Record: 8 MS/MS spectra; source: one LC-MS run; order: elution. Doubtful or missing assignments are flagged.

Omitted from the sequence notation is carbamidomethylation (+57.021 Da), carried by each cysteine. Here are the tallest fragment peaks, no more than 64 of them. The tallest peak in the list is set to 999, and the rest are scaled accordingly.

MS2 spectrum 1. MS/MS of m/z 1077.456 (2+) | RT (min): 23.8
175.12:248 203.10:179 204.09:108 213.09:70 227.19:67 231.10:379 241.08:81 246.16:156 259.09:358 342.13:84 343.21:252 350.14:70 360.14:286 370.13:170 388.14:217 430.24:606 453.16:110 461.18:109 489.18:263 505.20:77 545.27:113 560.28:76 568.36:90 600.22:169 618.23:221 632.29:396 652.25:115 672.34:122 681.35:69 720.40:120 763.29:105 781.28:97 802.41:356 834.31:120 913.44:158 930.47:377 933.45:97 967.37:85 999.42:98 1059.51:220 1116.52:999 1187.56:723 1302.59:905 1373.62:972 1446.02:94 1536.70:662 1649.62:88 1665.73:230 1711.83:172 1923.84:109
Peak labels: no ion series assigned
Proposed sequence: not identified

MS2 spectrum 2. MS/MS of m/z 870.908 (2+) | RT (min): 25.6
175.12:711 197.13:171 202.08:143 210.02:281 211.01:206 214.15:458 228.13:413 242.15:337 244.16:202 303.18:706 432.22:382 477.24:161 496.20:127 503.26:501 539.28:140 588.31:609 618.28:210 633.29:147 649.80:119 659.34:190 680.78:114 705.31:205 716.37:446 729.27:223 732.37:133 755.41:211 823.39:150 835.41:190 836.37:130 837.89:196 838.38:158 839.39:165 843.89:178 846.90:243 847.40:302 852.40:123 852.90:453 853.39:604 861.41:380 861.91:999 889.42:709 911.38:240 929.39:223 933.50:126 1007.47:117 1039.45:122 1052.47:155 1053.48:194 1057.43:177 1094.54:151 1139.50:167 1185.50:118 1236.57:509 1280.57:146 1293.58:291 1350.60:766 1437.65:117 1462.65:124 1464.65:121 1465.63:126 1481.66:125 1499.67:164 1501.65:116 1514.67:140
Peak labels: 175.12 -> y1, 214.15 -> a2, 242.15 -> b2, 303.18 -> y2, 432.22 -> y3, 503.26 -> y4, 539.28 -> b5-NH3, 649.80 -> y11²⁺, 729.27 -> y6, 861.91 -> precursor-H2O²⁺, 911.38 -> y8-H2O, 929.39 -> y8, 1039.45 -> y9-H2O, 1057.43 -> y9, 1185.50 -> y10, 1280.57 -> y11-H2O, 1481.66 -> y13-H2O, 1499.67 -> y13
Proposed sequence: QISNLQQSISDAEQR plus an aluminium ion in place of three protons (+23.958 Da), site not determined (highly likely, 90%)
Source protein: Keratin, type II cytoskeletal 1 (KRT1, P04264) | Protein positions: 418-432

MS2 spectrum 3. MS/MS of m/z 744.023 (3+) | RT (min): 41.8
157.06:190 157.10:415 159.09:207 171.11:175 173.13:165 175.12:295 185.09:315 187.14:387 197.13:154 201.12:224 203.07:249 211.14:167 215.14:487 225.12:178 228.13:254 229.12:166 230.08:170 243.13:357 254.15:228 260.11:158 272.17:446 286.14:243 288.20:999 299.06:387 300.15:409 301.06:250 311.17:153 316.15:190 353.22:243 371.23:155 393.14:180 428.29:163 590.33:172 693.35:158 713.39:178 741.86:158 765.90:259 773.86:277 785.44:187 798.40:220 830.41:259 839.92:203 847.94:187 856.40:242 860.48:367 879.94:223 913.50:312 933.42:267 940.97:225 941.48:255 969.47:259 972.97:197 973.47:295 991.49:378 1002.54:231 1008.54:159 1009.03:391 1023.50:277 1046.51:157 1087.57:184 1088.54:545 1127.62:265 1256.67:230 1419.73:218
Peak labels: 157.10 -> a2, 159.09 -> W immonium, 175.12 -> y1, 185.09 -> b2, 286.14 -> b3, 288.20 -> y2, 773.86 -> y12²⁺, 830.41 -> y13²⁺, 879.94 -> y14²⁺, 972.97 -> y16²⁺, 973.47 -> y16²⁺ iso1, 1023.50 -> y17²⁺
Proposed sequence: SPTGEVIFGGETM(+31.99)RFWDLR (less likely, 20%); or SPTGEVIFGGETMRFW(+31.99)DLR (less likely, 20%); or something else (about even, 60%)
Positional isomers that this scan does not fully resolve.

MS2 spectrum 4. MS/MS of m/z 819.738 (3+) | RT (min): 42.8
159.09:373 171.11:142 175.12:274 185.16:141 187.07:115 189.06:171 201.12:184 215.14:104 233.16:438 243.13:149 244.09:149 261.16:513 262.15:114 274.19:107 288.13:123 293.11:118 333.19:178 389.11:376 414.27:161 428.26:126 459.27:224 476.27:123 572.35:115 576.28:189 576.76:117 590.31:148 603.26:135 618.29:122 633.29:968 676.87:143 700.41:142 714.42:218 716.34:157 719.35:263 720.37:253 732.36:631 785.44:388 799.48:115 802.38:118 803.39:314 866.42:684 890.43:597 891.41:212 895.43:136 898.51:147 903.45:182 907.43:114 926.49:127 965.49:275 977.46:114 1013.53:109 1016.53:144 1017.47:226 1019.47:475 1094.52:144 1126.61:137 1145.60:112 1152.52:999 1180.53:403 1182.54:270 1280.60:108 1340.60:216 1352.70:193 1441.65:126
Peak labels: 171.11 -> b2, 476.27 -> y4, 590.31 -> y5, 603.26 -> b6, 716.34 -> b7, 719.35 -> y6, 866.42 -> y7, 965.49 -> y8, 1017.47 -> b10
Proposed sequence: LGPGMM(+15.99)ISVDLSSGQVFENTEVK at M+3 (about even, 45%); or LGPGM(+15.99)MISVDLSSGQVFENTEVK at M+3 (less likely, 25%); or LGP(+15.99)GMMISVDLSSGQVFENTEVK at M+3 (less likely, 20%)
Positional isomers that this scan does not fully resolve.

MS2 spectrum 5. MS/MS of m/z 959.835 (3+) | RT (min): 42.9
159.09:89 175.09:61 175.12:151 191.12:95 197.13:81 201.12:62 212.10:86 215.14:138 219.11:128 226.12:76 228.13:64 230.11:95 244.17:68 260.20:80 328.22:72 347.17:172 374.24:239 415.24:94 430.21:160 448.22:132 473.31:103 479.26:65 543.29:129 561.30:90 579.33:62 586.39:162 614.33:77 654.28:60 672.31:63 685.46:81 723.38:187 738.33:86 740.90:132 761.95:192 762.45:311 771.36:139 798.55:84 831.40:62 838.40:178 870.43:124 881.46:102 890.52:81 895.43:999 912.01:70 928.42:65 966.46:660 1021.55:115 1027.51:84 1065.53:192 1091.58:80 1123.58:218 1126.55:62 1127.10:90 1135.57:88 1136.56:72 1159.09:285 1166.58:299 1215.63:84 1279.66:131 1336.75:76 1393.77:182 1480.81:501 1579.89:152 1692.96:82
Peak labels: 191.12 -> a2, 219.11 -> b2, 260.20 -> y2, 347.17 -> b3, 374.24 -> y3, 430.21 -> b4-H2O, 448.22 -> b4, 473.31 -> y4, 543.29 -> b5-H2O, 561.30 -> b5, 586.39 -> y5, 614.33 -> b6-H2O, 685.46 -> y6, 740.90 -> y14²⁺, 798.55 -> y7, 1021.55 -> y19²⁺, 1091.58 -> y21-CH4SO²⁺, 1123.58 -> y21²⁺, 1127.10 -> y22-CH4SO²⁺, 1159.09 -> y22²⁺, 1215.63 -> y23²⁺, 1336.75 -> y12, 1393.77 -> y13, 1480.81 -> y14, 1579.89 -> y15, 1692.96 -> y16
Proposed sequence: FAQTLAGM(+15.99)GYELVSGGTENHLVLVNLK (more likely than not, 75%); or something else (less likely, 25%)

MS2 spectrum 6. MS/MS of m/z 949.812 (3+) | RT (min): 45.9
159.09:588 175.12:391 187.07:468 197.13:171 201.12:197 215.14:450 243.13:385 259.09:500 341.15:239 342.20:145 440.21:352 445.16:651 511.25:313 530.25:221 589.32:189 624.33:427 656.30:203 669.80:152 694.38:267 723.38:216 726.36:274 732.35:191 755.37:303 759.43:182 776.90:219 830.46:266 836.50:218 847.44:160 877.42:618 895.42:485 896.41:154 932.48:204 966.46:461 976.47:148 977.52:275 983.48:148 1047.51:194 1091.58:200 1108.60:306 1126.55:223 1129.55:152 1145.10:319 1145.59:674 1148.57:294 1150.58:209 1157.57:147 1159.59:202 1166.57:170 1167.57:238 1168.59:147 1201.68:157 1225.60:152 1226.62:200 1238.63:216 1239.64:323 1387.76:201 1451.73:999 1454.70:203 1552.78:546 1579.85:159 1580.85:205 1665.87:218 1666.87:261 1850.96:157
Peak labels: 175.12 -> y1, 187.07 -> b2, 341.15 -> int PDGA, 440.21 -> int PDGAV, 445.16 -> b4, 511.25 -> int PDGAVA, 726.36 -> y13²⁺, 776.90 -> y14²⁺, 1091.58 -> y10-NH3, 1108.60 -> y10, 1145.10 -> y22²⁺, 1145.59 -> y22²⁺ iso1, 1239.64 -> y11, 1451.73 -> y13, 1552.78 -> y14, 1665.87 -> y15, 1666.87 -> y15 iso1
Proposed sequence: GEEEIPDGAVALITPDMPDVLSHVSVR at M+1 (highly likely, 90%)
Backbone bonds with an ion: 9 of 26

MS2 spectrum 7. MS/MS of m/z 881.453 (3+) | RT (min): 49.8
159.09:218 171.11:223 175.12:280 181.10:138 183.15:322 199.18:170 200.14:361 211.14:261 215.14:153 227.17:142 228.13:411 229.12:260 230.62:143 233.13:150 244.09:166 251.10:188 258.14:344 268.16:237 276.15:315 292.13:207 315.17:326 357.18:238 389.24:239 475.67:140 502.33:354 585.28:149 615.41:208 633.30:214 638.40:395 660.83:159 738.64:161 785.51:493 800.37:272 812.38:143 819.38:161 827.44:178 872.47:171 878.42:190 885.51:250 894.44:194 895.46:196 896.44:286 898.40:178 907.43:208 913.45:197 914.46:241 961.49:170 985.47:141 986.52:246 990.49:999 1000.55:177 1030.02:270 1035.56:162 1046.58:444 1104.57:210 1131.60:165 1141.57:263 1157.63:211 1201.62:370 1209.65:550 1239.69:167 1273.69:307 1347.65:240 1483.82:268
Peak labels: 258.14 -> y2-H2O, 276.15 -> y2, 315.17 -> b3, 357.18 -> int NLE, 389.24 -> y3, 502.33 -> y4, 615.41 -> y5, 785.51 -> y7, 800.37 -> b7, 895.46 -> b8-H2O, 896.44 -> b8-NH3, 913.45 -> b8, 914.46 -> b8 iso1, 1046.58 -> y9, 1141.57 -> b10, 1209.65 -> y10
Proposed sequence: LSNLENELLDYQYNM(+15.99)GLLLIEK at M+1 (almost certain, 98%)
Backbone bonds with an ion: 11 of 21

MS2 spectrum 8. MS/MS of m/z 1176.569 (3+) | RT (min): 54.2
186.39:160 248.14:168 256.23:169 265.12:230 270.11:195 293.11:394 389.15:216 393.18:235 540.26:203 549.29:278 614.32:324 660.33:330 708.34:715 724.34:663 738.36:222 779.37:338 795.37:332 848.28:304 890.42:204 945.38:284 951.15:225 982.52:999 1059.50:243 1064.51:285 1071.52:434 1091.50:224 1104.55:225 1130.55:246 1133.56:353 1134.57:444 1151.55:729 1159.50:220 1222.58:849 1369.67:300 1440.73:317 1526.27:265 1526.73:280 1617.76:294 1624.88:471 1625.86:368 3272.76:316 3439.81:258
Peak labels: 265.12 -> a2, 293.11 -> b2, 549.29 -> y5, 1064.51 -> y10, 1151.55 -> y11, 1222.58 -> y12, 1369.67 -> y13
Proposed sequence: EYLATAAENSPEPVKDIVETFASSADELSDISK at M+1 (about even, 50%); or EYLATAAEN(+0.98)SPEPVKDIVETFASSADELSDISK (less likely, 5%); or something else (about even, 45%)
Either deamidation, or the instrument picked a heavier isotope.

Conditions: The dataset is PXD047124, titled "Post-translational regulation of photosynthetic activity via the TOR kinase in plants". This one is from Nicotiana benthamiana. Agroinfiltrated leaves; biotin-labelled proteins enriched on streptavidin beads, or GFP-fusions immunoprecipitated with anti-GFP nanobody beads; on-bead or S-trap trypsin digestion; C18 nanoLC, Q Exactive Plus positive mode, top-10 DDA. Experimental condition: material: leaf; treatment: biotin labelling; time: 2 h; extract: streptavidin enrichment of biotinylated proteins. Proteolysis was carried out with trypsin. MS/MS fragmentation: HCD.